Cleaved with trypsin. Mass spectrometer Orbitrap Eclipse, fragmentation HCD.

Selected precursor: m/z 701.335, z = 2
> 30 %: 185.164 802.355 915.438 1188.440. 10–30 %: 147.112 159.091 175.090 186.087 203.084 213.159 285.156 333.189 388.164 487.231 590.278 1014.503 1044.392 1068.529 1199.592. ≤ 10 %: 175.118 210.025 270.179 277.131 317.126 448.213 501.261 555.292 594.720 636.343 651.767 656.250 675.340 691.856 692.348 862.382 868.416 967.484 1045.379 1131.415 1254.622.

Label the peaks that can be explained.
147.112: y1 +K | 590.278: y5 | 802.355: y7 +PD | 915.438: y8 +L | 1014.503: y9 +V | 1199.592: y11 +GQ | 203.084: b2 +AM | 388.164: b4 +GQ | 487.231: b5 +V | 175.090: a2 | 185.164: internal VL-CO | 186.087: internal GQ | 213.159: internal VL | 285.156: internal GQV | 317.126: internal MGQ | 656.250: internal PDGEQE

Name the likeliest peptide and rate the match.
AMGQVLPDGEQEK
Est. probability: 0.99

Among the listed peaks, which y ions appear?
y1, y5, y7, y8, y9 and y11.

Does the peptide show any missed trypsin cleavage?
Missed cleavages: none.